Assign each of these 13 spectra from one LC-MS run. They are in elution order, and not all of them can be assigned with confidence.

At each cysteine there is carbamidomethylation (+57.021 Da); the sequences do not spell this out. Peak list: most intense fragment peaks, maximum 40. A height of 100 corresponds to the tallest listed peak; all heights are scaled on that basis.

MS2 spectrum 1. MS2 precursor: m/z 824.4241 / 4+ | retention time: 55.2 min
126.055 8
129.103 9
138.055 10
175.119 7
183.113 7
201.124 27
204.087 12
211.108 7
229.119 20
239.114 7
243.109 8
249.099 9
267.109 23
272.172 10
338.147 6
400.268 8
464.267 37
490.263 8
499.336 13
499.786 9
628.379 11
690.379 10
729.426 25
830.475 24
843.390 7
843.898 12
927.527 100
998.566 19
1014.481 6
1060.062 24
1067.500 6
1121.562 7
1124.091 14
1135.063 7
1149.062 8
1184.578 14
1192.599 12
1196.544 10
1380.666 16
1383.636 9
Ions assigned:
- 175.119: y1
- 201.124: a2
- 211.108: b2-H2O
- 229.119: b2
- 239.114: internal TH
- 243.109: internal NQ
- 272.172: y2
- 400.268: y3
- 464.267: y8 2+
- 499.336: y4
- 499.786: y9 2+
- 628.379: y5
- 729.426: y6
- 830.475: y7
- 927.527: y8
- 998.566: y9
- 1060.062: y20 2+
- 1124.091: y22 2+
- 1149.062: b22 2+
- 1184.578: b23 2+
Rank 1: EVINQVVEVGAPVTHKGDESGLAPTTEVKPR with a calcium ion in place of two protons (+37.947 Da); the site is not settled (40%); anything else (60%)
Precursor neutral mass: 3293.667 Da

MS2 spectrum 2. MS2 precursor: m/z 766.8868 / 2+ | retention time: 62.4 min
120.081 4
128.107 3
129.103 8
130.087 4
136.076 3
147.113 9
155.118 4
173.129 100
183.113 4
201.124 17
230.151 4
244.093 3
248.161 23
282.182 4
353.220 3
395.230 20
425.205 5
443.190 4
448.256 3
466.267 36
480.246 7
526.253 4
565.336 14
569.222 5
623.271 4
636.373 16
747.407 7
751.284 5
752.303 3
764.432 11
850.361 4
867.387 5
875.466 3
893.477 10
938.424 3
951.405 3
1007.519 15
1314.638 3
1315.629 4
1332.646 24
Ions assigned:
- 120.081: imm(F)
- 129.103: y1-H2O
- 130.087: y1-NH3
- 147.113: y1
- 173.129: a2
- 183.113: b2-H2O
- 201.124: b2
- 230.151: y2-H2O
- 244.093: internal NE
- 248.161: y2
- 395.230: y3
- 425.205: internal VD(-h2o)LD
- 443.190: internal NEQA
- 448.256: y4-H2O
- 466.267: y4
- 526.253: b5
- 565.336: y5
- 623.271: b6-NH3
- 636.373: y6
- 747.407: y7-NH3
- 764.432: y7
- 875.466: y8-H2O
- 893.477: y8
- 951.405: b9-NH3
- 1007.519: y9
- 1314.638: y12-H2O
- 1315.629: y12-NH3
- 1332.646: y12
Rank 1: TVD(-h2o)LDNEQAVAFTK (50%); TVDLD(-h2o)NEQAVAFTK (35%)
The site of the modification is ambiguous.
Precursor neutral mass: 1531.759 Da

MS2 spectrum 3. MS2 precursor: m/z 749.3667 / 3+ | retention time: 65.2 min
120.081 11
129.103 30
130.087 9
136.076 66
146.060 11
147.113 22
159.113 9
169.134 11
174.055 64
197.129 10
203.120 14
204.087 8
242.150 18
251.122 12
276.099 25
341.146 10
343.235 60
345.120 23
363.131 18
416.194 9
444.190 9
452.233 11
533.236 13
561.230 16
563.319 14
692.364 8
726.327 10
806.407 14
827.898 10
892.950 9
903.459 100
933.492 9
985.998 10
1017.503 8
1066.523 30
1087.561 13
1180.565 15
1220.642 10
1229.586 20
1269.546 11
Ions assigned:
- 129.103: y1-H2O
- 130.087: y1-NH3
- 136.076: imm(Y)
- 147.113: y1
- 169.134: internal PV-CO
- 197.129: internal PV
- 242.150: internal LQ
- 276.099: b2
- 341.146: internal PNE
- 343.235: y3
- 345.120: b3-H2O
- 363.131: b3
- 444.190: b4-H2O
- 452.233: y8 2+
- 561.230: internal PNEGY
- 563.319: y5
- 692.364: y6
- 806.407: y7
- 827.898: y14-NH3 2+
- 892.950: y15 2+
- 903.459: y8
- 985.998: y17 2+
- 1017.503: b9
- 1066.523: y9
- 1180.565: b10
- 1229.586: y10
Rank 1: GW(diox)SVLQADKYYPNEGYPVK (90%)
Modified residues: dioxidation on W2
Intensity explained: 74%
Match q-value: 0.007
Precursor neutral mass: 2245.078 Da
Order not shown by the fragments: G1-W2, L5-K9, G15-Y16, P17-V18

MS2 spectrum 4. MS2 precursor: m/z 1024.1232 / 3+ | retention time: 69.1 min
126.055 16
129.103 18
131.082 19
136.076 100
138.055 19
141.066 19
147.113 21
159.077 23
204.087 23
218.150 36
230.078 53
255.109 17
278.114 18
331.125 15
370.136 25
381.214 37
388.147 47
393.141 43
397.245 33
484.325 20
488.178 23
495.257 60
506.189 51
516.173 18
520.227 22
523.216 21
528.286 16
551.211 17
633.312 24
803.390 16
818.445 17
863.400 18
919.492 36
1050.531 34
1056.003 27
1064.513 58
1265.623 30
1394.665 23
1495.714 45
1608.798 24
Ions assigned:
- 129.103: y1-H2O
- 131.082: a2
- 136.076: imm(Y)
- 141.066: b2-H2O
- 147.113: y1
- 159.077: b2
- 218.150: y2
- 230.078: internal ND
- 255.109: b3-H2O
- 278.114: internal YN
- 331.125: internal TND
- 370.136: b4-H2O
- 381.214: y3
- 388.147: b4
- 393.141: internal NDY
- 495.257: y4
- 520.227: internal PNGNH
- 523.216: a5
- 551.211: b5
- 633.312: y11 2+
- 818.445: y7
- 919.492: y8
- 1050.531: y9
- 1056.003: y19-NH3 2+
- 1064.513: y19 2+
- 1265.623: y11
- 1394.665: y12
- 1495.714: y13
- 1608.798: y14
Rank 1: GTNDYYNDPNGNHLTESQMTD(-h2o)LINYAK (85%); anything else (15%)
Modified residues: dehydration on D21
Intensity explained: 79%
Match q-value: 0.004
Precursor neutral mass: 3069.348 Da
Order not shown by the fragments: G1-T2, N3-D4, Y6-D8, P9-H13, S17-Q18, D21-I23

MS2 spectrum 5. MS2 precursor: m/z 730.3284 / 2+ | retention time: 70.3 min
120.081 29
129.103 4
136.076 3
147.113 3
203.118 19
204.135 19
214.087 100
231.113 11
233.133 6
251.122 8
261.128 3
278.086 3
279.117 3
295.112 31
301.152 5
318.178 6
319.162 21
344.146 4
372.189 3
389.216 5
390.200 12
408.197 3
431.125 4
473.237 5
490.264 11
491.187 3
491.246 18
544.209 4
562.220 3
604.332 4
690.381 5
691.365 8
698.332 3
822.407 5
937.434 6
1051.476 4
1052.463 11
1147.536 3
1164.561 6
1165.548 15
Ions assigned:
- 120.081: imm(F)
- 129.103: y1-H2O
- 147.113: y1
- 204.135: y2
- 231.113: b2-CH4SO
- 233.133: internal M(ox)L-CO
- 261.128: internal M(ox)L
- 295.112: b2
- 301.152: y3-H2O
- 319.162: y3
- 344.146: internal LDD
- 372.189: y4-H2O
- 390.200: y4
- 408.197: b3
- 473.237: y5-H2O
- 491.246: y5
- 604.332: y6
- 691.365: y7
- 698.332: parent-CH4SO 2+
- 822.407: y8
- 937.434: y9
- 1052.463: y10
- 1147.536: y11-H2O
- 1165.548: y11
Rank 1: FM(ox)LDDMSITAN(deam)GK (85%); anything else (15%)
Modified residues: oxidation on M2 and deamidation on N11
Intensity explained: 56%
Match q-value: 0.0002
Precursor neutral mass: 1458.642 Da
Order not shown by the fragments: F1-M2

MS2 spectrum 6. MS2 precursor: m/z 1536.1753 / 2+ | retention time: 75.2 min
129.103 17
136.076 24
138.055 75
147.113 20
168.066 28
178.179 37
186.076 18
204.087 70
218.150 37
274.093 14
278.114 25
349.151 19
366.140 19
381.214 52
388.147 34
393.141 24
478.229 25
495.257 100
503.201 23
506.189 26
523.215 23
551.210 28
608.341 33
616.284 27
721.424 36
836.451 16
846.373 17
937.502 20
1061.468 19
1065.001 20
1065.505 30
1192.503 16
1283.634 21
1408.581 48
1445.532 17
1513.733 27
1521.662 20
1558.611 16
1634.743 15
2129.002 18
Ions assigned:
- 129.103: y1-H2O
- 136.076: imm(Y)
- 147.113: y1
- 218.150: y2
- 278.114: internal YN
- 349.151: internal NYA
- 366.140: internal PN(-nh3)GN
- 381.214: y3
- 388.147: b4
- 393.141: internal NDY
- 478.229: y4-NH3
- 495.257: y4
- 503.201: internal PN(-nh3)GNH
- 523.215: a5
- 551.210: b5
- 608.341: y5
- 616.284: internal PN(-nh3)GNHL
- 721.424: y6
- 836.451: y7
- 937.502: y8
- 1065.001: y19 2+
- 1065.505: y19 2+ iso1
- 1283.634: y11
- 1445.532: b13
- 1513.733: y13
- 1558.611: b14
- 2129.002: y19
Rank 1: GTNDYYNDPN(-nh3)GNHLTESQMTDLINYAK (35%); GTNDYYNDPNGN(-nh3)HLTESQMTDLINYAK (35%); anything else (30%)
The site of the modification is ambiguous.
Precursor neutral mass: 3070.336 Da

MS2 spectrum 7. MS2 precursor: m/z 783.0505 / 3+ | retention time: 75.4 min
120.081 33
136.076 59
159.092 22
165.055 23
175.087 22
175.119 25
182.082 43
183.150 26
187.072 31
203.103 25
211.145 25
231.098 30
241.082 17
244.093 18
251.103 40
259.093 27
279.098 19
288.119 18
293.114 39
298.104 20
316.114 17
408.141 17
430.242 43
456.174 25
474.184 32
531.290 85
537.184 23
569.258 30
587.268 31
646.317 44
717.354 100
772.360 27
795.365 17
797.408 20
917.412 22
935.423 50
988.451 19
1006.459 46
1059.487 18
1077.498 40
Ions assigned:
- 159.092: imm(W)
- 175.119: y1
- 183.150: internal IP-CO
- 187.072: internal EG
- 203.103: a2
- 211.145: internal IP
- 231.098: b2
- 244.093: internal GAD
- 288.119: b3
- 430.242: y4
- 456.174: b5-H2O
- 474.184: b5
- 531.290: y5
- 569.258: b6-H2O
- 587.268: b6
- 646.317: y6
- 717.354: y7
- 797.408: b8
- 917.412: y8-H2O
- 935.423: y8
- 988.451: y9-H2O
- 1006.459: y9
- 1059.487: y10-H2O
- 1077.498: y10
Rank 1: TEGADIPIIGGM(ox)VAAW(diox)ADTPSAR (90%)
Modified residues: oxidation on M12 and dioxidation on W16
Intensity explained: 65%
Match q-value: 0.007
Precursor neutral mass: 2346.130 Da
Order not shown by the fragments: T1-E2, A4-D5, P7-I8, I9-V13, P20-A22

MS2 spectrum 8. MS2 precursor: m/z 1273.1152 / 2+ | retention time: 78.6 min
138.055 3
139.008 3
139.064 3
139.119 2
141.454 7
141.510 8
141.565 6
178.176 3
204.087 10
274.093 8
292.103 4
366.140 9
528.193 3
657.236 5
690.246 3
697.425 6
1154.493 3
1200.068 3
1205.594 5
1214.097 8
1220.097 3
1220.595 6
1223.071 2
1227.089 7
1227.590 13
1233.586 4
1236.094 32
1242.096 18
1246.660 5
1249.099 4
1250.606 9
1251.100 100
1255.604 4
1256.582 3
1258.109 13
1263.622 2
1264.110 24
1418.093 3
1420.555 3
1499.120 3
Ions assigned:
- 697.425: b7
- 1200.068: b23 2+
- 1264.110: parent-H2O 2+
- 1420.555: y13-NH3
Rank 1: DKGIGLIPTVNSPGHMDAILNAMK, carrying an iron(III) ion in place of three protons (+52.911 Da) at an undetermined site (25%); anything else (75%)
Precursor neutral mass: 2544.216 Da

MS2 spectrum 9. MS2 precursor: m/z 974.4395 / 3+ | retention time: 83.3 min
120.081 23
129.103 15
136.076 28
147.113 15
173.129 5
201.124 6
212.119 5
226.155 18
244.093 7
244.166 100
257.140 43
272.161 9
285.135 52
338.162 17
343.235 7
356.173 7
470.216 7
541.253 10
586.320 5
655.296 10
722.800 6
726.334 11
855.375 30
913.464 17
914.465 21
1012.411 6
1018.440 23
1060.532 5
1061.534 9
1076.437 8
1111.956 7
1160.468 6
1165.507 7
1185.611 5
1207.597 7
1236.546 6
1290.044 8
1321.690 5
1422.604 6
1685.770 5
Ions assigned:
- 120.081: imm(F)
- 129.103: y1-H2O
- 136.076: imm(Y)
- 147.113: y1
- 226.155: y2-H2O
- 244.093: internal NE
- 244.166: y2
- 257.140: a2
- 285.135: b2
- 338.162: b3-H2O
- 343.235: y3
- 356.173: b3
- 470.216: b4
- 541.253: b5
- 586.320: y5
- 655.296: b6
- 722.800: b13 2+
- 726.334: b7
- 855.375: b8
- 1012.411: b18 2+
- 1018.440: b9
- 1076.437: b19 2+
- 1111.956: b20 2+
- 1165.507: b10
- 1185.611: y11
- 1236.546: b11
- 1290.044: b23 2+
- 1685.770: y15
Rank 1: HFANANAEYFAADYESAEQALNEVPK + a sodium ion in place of a proton (+21.982 Da) (site open) (90%)
Precursor neutral mass: 2920.297 Da

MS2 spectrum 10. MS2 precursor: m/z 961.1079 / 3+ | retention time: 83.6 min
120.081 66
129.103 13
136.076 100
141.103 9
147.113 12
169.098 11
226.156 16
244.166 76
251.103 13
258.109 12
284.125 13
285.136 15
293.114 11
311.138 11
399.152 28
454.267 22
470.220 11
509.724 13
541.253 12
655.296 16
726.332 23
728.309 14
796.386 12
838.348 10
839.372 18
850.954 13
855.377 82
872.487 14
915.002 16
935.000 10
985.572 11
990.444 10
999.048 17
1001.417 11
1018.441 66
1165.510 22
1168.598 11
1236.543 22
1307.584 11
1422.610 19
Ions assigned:
- 120.081: imm(F)
- 129.103: y1-H2O
- 136.076: imm(Y)
- 147.113: y1
- 226.156: y2-H2O
- 244.166: y2
- 258.109: internal EQ
- 285.136: b2
- 293.114: internal EY
- 311.138: internal YF
- 454.267: y4
- 470.220: b4
- 509.724: b9 2+
- 541.253: b5
- 655.296: b6
- 726.332: b7
- 838.348: b8-NH3
- 855.377: b8
- 990.444: a9
- 1001.417: b18 2+
- 1018.441: b9
- 1165.510: b10
- 1236.543: b11
- 1307.584: b12
- 1422.610: b13
Rank 1: HFANANAEYFAADYESAEQALNE(-h2o)VPK (50%); HFANANAEYFAADYES(-h2o)AEQALNEVPK (10%); HFANANAEYFAADYE(-h2o)SAEQALNEVPK (10%); HFANANAEYFAADYESAE(-h2o)QALNEVPK (10%); anything else (20%)
The site of the modification is ambiguous.
Precursor neutral mass: 2880.302 Da

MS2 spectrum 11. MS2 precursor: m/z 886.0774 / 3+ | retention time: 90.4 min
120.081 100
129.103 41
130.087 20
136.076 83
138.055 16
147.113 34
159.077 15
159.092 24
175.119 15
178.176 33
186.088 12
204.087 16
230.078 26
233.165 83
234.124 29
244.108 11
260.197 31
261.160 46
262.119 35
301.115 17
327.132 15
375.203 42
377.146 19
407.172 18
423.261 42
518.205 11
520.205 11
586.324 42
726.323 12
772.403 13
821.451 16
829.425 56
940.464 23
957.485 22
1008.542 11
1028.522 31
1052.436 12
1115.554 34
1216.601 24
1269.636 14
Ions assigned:
- 120.081: imm(F)
- 129.103: y1-H2O
- 130.087: y1-NH3
- 136.076: imm(Y)
- 147.113: y1
- 159.077: internal GT
- 159.092: imm(W)
- 186.088: internal AN
- 230.078: internal ND
- 233.165: a2
- 234.124: internal FN-CO
- 244.108: internal GW
- 260.197: y2
- 261.160: b2
- 262.119: internal FN
- 301.115: internal AND
- 327.132: internal YY
- 375.203: b3
- 407.172: internal GWY
- 423.261: y3
- 586.324: y4
- 772.403: y5
- 829.425: y6
- 940.464: y7-NH3
- 957.485: y7
- 1028.522: y8
- 1052.436: b9-NH3
- 1115.554: y9
- 1216.601: y10
- 1269.636: y11-H2O
Rank 1: IFNFGTD(-h2o)EYANDATSAQGWYYLK (40%); IFNFGTDEYAND(-h2o)ATSAQGWYYLK (15%); IFNFGT(-h2o)DEYANDATSAQGWYYLK (15%); IFNFGTDE(-h2o)YANDATSAQGWYYLK (10%); anything else (20%)
The site of the modification is ambiguous.
Precursor neutral mass: 2655.210 Da

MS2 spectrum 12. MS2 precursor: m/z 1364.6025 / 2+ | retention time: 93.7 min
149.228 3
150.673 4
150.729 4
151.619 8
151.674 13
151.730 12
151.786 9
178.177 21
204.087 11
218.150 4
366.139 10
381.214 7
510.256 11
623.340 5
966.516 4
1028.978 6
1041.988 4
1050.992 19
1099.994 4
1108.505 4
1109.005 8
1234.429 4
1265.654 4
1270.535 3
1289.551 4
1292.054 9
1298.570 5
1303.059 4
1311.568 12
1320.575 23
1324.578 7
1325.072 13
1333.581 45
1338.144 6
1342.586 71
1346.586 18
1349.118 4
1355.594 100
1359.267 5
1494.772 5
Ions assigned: none made
Rank 1: unknown
Precursor neutral mass: 2727.190 Da

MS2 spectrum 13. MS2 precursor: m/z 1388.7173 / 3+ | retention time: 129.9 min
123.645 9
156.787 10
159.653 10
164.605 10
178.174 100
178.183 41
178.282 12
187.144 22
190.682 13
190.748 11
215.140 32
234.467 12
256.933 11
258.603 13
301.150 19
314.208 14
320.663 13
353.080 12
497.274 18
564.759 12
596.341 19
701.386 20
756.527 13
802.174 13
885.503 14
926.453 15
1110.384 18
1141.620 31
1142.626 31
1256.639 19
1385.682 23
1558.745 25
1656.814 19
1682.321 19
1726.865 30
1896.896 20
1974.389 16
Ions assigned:
- 187.144: a2
- 215.140: b2
- 301.150: internal VNS
- 314.208: b3
- 497.274: b5-H2O
- 596.341: b6-H2O
- 701.386: y6
- 885.503: y8
- 1141.620: y11
- 1142.626: y11 iso1
- 1256.639: y12
- 1385.682: y13
- 1656.814: y16
- 1682.321: y32-NH3 2+
- 1896.896: b37 2+
Rank 1: TLVNSVVAQ(deam)EAVTQIVEVGTMVTHVGDEN(deam)GQAAIAEEKPK (30%); TLVNSVVAQEAVTQ(deam)IVEVGTMVTHVGDEN(deam)GQAAIAEEKPK (25%); anything else (45%)
The site of the modification is ambiguous.
Precursor neutral mass: 4163.130 Da

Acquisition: The protein sample was treated with trypsin for digestion. The instrument in this experiment was Orbitrap Fusion Lumos; ions were fragmented by HCD.